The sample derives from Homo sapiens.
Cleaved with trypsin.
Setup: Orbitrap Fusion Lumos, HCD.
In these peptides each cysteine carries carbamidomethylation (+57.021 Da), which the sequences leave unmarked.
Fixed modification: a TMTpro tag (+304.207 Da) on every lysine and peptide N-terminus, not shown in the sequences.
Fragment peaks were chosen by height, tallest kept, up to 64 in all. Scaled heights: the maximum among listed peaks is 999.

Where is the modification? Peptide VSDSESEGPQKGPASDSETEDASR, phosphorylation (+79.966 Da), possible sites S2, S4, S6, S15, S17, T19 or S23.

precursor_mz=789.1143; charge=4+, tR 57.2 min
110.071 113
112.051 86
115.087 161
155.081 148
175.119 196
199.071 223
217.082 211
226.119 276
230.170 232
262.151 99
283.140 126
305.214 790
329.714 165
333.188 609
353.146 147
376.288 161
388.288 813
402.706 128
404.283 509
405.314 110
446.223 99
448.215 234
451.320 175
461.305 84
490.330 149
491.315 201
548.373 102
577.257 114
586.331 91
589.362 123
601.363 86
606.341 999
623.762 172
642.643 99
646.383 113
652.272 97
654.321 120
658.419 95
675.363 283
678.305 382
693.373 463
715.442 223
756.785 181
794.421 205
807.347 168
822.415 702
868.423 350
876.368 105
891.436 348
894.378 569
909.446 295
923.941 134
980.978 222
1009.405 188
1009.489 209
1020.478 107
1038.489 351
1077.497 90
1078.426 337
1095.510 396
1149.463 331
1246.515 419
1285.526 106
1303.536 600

The modification is assigned to S15: VSDSESEGPQKGPAS[Phospho]DSETEDASR. y8 at 894.378 and y9 at 1009.405 can be matched with the modification on S15, but not with it on S17. Ion evidence (y6 at 678.305, y8 at 894.378 and y9 at 1009.405) fits S15, not T19. The signal assigned to y3 at 333.188, y6 at 678.305 and y8 at 894.378 is compatible with S15 and not with S23.

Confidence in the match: confident
Fragment assignments:
int. GP 155.081
y1 175.119
int. SE-H2O 199.071
int. SE 217.082
int. PQ 226.119
y2 262.151
int. GPQ 283.140
cleaved tag 305.214
y3 333.188
a1 376.288
b1 404.283
y4 448.215
int. KG 490.330
b2 491.315
y5 577.257
b3 606.341
y12-H3PO4²⁺ 623.762
y13-H3PO4²⁺ 652.272
int. PQK 658.419
b4-H2O 675.363
y6 678.305
b4 693.373
int. GPQK 715.442
a5 794.421
y7 807.347
b5 822.415
y14-H3PO4²⁺ 868.423
y8-H2O 876.368
b6-H2O 891.436
y8 894.378
b6 909.446
y16-H3PO4²⁺ 980.978
y9 1009.405
y17-H3PO4²⁺ 1009.489
b7-H2O 1020.478
b7 1038.489
b8-H2O 1077.497
y10-H3PO4 1078.426
b8 1095.510
y11-H3PO4 1149.463
y12-H3PO4 1246.515
y13-H3PO4 1303.536